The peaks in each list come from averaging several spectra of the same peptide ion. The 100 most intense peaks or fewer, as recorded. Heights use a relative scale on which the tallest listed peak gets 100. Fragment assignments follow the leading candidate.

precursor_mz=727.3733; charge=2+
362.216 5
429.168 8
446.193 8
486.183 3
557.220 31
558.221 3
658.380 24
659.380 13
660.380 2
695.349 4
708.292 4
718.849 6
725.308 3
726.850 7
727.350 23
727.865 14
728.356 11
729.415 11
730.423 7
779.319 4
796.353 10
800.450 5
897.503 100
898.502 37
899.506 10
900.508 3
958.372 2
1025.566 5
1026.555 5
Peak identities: b4 at 429.168 | NDQQ internal at 486.183 | b5 at 557.220 | b5 M+1 at 558.221 | y6 at 658.380 | y6 M+1 at 659.380 | y6 M+2 at 660.380 | b7-NH3 at 708.292 | precursor-NH3^2+ at 718.849 | b7 at 725.308 | y7 at 729.415 | y7 M+1 at 730.423 | b8-NH3 at 779.319 | b8 at 796.353 | y8 at 800.450 | y9 at 897.503 | y9 M+1 at 898.502 | y9 M+2 at 899.506 | y9 M+3 at 900.508 | y10 at 1025.566 | y10 M+1 at 1026.555
Top candidate: ANDQQPAAPTVSVR [0.90]
Mods: none
Monoisotopic mass: 1452.7321 Da
Share of listed intensity explained: 80%

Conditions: The biological source of the sample is Zea mays. These are CID spectra.